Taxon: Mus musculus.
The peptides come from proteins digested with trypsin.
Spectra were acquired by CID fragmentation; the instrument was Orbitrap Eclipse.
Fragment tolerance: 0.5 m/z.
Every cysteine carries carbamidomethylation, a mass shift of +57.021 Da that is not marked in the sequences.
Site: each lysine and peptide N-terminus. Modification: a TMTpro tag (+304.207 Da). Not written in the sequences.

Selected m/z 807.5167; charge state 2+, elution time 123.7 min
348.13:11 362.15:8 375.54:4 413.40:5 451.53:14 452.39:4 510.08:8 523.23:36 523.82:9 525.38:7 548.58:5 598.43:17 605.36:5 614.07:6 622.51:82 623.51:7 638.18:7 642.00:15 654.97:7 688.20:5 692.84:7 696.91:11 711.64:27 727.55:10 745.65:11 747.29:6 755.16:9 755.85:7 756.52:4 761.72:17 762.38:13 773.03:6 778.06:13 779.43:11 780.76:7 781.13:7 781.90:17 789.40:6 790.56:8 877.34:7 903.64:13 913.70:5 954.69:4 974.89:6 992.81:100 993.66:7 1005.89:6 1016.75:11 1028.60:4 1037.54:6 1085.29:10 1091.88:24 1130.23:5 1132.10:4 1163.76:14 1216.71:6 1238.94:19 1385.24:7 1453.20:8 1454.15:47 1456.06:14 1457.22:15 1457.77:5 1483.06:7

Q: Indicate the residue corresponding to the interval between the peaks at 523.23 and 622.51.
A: The residue matching the gap of 99.28 is valine (V), residue mass 99.07.

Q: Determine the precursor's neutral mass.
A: Evaluating 2 × (m/z − 1.00728) gives 1613.019 Da.

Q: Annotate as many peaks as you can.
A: 451.53: y1 | 452.39: y1 13C | 523.23: b2 | 598.43: y2 | 622.51: b3 | 623.51: b3 13C | 711.64: y3 | 790.56: b5 | 903.64: b6 | 992.81: y6 | 993.66: y6 13C | 1016.75: b7 | 1091.88: y7 | 1163.76: b8 | 1238.94: y8

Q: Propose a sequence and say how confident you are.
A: AFVPAILFK, probability 99%